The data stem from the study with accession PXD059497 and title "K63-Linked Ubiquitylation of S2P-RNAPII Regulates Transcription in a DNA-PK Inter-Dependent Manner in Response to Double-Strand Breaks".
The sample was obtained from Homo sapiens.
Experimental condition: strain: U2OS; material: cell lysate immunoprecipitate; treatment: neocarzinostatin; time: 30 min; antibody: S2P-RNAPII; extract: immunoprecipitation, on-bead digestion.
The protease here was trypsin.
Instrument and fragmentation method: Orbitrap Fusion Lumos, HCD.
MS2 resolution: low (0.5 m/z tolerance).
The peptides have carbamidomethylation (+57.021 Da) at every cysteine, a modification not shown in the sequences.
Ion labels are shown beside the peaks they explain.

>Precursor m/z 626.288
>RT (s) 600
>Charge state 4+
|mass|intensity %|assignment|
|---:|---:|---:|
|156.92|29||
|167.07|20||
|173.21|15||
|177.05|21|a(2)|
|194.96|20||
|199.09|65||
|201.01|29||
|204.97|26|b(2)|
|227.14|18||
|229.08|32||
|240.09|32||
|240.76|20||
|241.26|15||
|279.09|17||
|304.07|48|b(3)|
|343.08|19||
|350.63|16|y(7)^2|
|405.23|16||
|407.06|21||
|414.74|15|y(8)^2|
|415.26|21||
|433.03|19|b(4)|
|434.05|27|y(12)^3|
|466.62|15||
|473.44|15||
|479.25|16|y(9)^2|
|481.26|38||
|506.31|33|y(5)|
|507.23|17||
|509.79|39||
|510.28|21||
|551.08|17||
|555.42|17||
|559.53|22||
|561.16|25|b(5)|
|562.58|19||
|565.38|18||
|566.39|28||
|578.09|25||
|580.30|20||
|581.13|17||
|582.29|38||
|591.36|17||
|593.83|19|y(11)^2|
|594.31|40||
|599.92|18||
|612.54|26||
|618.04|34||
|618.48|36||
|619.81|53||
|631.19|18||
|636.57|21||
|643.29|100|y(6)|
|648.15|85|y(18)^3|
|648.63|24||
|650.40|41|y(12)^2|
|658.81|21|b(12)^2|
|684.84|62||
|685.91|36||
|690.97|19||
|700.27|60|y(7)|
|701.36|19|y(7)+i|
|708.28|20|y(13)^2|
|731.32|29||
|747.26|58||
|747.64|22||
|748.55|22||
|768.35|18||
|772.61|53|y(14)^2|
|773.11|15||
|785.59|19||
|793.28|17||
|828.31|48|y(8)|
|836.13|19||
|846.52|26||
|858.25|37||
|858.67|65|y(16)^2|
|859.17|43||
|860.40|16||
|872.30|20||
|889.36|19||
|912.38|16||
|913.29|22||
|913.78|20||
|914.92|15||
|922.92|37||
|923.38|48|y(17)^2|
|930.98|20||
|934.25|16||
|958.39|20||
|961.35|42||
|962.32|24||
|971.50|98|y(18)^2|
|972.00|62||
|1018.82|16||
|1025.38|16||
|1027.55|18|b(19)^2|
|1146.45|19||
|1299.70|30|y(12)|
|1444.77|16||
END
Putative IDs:
#1 FGVEQPEGDEDLTKEKGHGGCGR: firm, 99%
Formula: C103H160N32O39S
Calculated mass: 2501.1241 Da
Explained intensity: 34%
Species: Homo sapiens
Precursor neutral mass: 2501.123 Da